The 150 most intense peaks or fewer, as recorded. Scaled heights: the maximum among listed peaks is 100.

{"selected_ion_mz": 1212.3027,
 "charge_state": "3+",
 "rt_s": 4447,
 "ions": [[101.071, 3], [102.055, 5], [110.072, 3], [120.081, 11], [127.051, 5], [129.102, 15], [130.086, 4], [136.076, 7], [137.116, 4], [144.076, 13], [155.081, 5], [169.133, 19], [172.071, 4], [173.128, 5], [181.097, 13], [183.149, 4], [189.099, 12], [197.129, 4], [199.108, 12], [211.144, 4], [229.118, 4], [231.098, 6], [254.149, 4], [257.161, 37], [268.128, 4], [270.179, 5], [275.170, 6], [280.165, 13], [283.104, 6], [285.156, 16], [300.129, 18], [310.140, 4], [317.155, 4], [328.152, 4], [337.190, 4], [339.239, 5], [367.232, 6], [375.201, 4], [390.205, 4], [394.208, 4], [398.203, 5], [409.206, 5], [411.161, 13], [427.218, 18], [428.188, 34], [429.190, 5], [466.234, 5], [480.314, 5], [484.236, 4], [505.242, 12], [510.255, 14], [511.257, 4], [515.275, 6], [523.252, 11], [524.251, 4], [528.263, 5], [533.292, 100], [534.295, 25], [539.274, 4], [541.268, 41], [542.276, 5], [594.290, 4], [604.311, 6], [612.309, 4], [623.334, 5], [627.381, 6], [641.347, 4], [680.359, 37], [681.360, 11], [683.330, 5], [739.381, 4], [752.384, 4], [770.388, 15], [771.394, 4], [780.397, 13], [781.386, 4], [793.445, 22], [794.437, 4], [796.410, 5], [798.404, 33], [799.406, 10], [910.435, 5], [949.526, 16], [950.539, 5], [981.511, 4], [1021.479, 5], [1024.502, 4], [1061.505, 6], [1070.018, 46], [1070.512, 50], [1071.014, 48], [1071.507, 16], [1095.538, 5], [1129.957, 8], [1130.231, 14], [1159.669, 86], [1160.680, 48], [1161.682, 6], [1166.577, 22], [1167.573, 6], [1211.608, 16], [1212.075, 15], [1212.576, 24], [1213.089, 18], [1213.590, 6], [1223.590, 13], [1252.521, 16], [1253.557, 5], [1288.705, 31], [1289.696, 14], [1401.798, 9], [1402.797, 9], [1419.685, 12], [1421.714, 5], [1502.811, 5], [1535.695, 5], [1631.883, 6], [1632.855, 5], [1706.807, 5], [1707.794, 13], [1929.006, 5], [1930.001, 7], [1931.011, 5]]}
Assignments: 533.292 (y_5); 680.359 (y_6); 793.445 (y_7); 949.526 (y_9); 1159.669 (y_11); 1288.705 (y_12); 1401.798 (y_13); 1631.883 (y_15); 172.071 (b_1); 300.129 (b_2); 428.188 (b_3); 541.268 (b_4); 798.404 (b_6); 1024.502 (b_8); 1095.538 (b_9); 1166.577 (b_10); 1223.590 (b_11); 612.309 (b_11(2+)); 1706.807 (b_16); 1421.714 (b_27(2+)); 129.102 (y_1-18); 130.086 (y_1-17); 515.275 (y_5-18); 283.104 (b_2-17); 411.161 (b_3-17); 523.252 (b_4-18); 780.397 (b_6-18); 781.386 (b_6-17); 539.274 (b_9-18(2+)); 144.076 (a_1); 155.081 (int. GP); 169.133 (int. PV-28); 181.097 (int. PT-18); 183.149 (int. PL-28); 197.129 (int. PV); 199.108 (int. PT); 211.144 (int. PL); 229.118 (int. VE); 231.098 (int. TE); 254.149 (int. GPV); 270.179 (int. LGV); 367.232 (int. PLGV); 427.218 (int. EPTV); 480.314 (int. PLGVL); 484.236 (int. KEPE); 528.263 (int. PTVET); 627.381 (int. PLGVLF); 641.347 (int. PTVETL); 101.071 (imm Q); 102.055 (imm E); 120.081 (imm F); 429.190 (b_3 iso1); 524.251 (b_4-18 iso1); 534.295 (y_5 iso1); 542.276 (b_4 iso1); 681.360 (y_6 iso1); 799.406 (b_6 iso1); 1160.680 (y_11 iso1); 1161.682 (y_11 iso2); 1167.573 (b_10 iso1); 1402.797 (y_13 iso1)
Possible identities: {"[+57.0215]-NQQLKEPEAAGPVGTEPTVETLEPLGVLFPSTTK": "fairly high, 85%"}
Chemical formula: C161H260N40O55
Calculated monoisotopic mass: 3633.8778 Da
Mass error: +2.3 ppm
Backbone bonds with an ion: 18 of 33
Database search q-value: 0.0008
Neutral mass: 3633.886 Da
Stretches of unproven order: K5-E6, P7-E8, P12-E16, P17-V19, E20-T21, P24-L25, G26-V27, P30-K34

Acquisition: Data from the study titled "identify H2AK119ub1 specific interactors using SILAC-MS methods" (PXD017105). The material is from Homo sapiens. Recorded for this sample: strain: HEK293T; material: nuclear extract pull-down; extract: mononucleosome pull-down, in-gel digest; bait: H2AK119ub1 mononucleosome and unmodified H2A mononucleosome mixed. Proteolysis was carried out with trypsin. Precursors were fragmented using HCD; instrument: Q Exactive.